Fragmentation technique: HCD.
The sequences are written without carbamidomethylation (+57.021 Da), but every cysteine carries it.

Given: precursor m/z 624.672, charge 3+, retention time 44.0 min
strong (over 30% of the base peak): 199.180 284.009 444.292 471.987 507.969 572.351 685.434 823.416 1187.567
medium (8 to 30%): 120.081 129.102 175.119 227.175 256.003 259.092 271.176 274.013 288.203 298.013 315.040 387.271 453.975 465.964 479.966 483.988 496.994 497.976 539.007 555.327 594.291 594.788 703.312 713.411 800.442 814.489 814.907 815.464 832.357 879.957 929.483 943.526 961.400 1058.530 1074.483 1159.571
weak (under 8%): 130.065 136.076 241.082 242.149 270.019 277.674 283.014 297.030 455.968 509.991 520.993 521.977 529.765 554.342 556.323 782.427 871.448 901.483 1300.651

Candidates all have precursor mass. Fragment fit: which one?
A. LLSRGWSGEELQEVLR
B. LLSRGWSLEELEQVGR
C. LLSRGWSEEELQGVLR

C

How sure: almost certain
Labelled peaks:
175.119 → y1
288.203 → y2
387.271 → y3
444.292 → y4
572.351 → y5
685.434 → y6
943.526 → y8
823.416 → y14++
879.957 → y15++
227.175 → b2
713.411 → b6
800.442 → b7
929.483 → b8
1058.530 → b9
529.765 → b9++
1187.567 → b10
594.291 → b10++
1300.651 → b11
271.176 → y2-NH3
555.327 → y5-NH3
814.907 → y14-NH3++
871.448 → y15-NH3++
782.427 → b7-H2O
199.180 → a2
901.483 → a8
1159.571 → a10
241.082 → int(EE-H2O)
242.149 → int(LQ)
259.092 → int(EE)
594.788 → b10++ 13C